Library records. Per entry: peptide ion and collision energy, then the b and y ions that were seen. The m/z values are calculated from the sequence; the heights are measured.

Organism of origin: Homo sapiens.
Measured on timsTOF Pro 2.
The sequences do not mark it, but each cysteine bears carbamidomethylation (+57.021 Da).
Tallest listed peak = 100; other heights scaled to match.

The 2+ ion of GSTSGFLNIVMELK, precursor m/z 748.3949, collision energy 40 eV
389.239 90 y3
520.280 67 y4
537.230 56 b6
619.348 95 y5
732.432 100 y6
846.475 63 y7
959.559 68 y8
1106.628 88 y9
1163.649 36 y10
1250.681 63 y11

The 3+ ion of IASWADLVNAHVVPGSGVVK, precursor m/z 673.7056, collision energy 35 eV
246.181 60 y2
402.271 42 y4
458.240 36 b4
489.303 30 y5
582.330 67 y12++
631.864 48 y13++
643.377 100 y7
644.304 47 b6
688.406 36 y14++
742.446 90 y8
745.920 86 y15++
781.438 79 y16++
841.514 52 y9
874.478 49 y17++
917.994 98 y18++
953.513 46 y19++
978.573 29 y10
1049.610 33 y11
1163.653 11 y12
1375.806 26 y14

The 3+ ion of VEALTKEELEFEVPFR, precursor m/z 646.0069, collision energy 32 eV
300.155 41 b3
413.239 32 b4
419.240 33 y3
518.309 23 y4
647.351 25 y5
709.856 100 b12++
711.867 63 y11++
762.391 45 y12++
771.425 42 b7
794.420 63 y6
818.933 83 y13++
854.451 82 y14++
900.467 45 b8
918.973 49 y15++
923.462 38 y7
1013.551 18 b9
1036.546 33 y8
1142.594 11 b10
1165.589 29 y9
1294.631 12 y10
1614.826 5 b14

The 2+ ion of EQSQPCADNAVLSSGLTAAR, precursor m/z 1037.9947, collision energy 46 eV
418.241 59 y4
473.199 68 b4
588.346 98 y6
675.378 40 y7
730.282 32 b6
762.410 91 y8
801.320 48 b7
875.495 100 y9
916.346 27 b8
974.563 40 y10
1030.389 41 b9
1045.600 64 y11
1101.427 22 b10
1159.643 19 y12
1274.670 46 y13
1313.579 50 b12
1345.707 52 y14
1602.790 58 y16
1657.749 25 b16

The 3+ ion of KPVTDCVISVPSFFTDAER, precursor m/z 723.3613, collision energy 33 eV
226.155 8 b2
304.162 17 y2
325.223 5 b3
351.168 10 b6++
375.199 12 y3
400.702 7 b7++
426.271 6 b4
443.209 6 y7++
457.244 10 b8++
490.226 8 y4
500.760 11 b9++
535.251 100 y9++
541.298 11 b5
550.294 6 b10++
584.785 18 y10++
591.273 5 y5
598.821 14 b11++
642.337 5 b12++
684.843 9 y12++
701.329 34 b6
738.342 27 y6
789.405 5 b14++
800.397 41 b7
814.393 3 y14++
839.929 10 b15++
885.410 21 y7
897.443 2 b16++
913.481 19 b8
972.442 19 y8
1000.513 25 b9
1069.495 100 y9
1099.582 31 b10
1168.563 10 y10
1255.595 10 y11
1283.666 2 b12
1368.679 7 y12

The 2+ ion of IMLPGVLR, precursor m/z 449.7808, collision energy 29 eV
245.132 37 b2
387.271 52 y3
444.293 52 y4
455.269 50 b4
541.346 100 y5
654.430 87 y6
785.470 58 y7

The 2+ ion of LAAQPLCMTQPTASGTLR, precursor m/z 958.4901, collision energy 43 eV
256.166 92 b3
384.224 88 b4
481.277 63 b5
533.304 57 y5
594.361 69 b6
604.341 100 y6
705.389 45 y7
754.392 77 b7
802.442 52 y8
885.432 31 b8
930.500 60 y9
986.480 48 b9
1031.548 91 y10
1114.538 89 b10
1162.589 48 y11
1312.639 71 b12
1322.619 64 y12
1435.703 9 y13
1470.708 62 b14
1532.756 43 y14

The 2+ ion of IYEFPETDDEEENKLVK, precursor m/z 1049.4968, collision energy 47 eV
406.197 100 b3
487.360 75 y4
553.266 77 b4
730.446 75 y6
779.361 96 b6
859.488 33 y7
1103.558 81 y9
1545.728 84 y13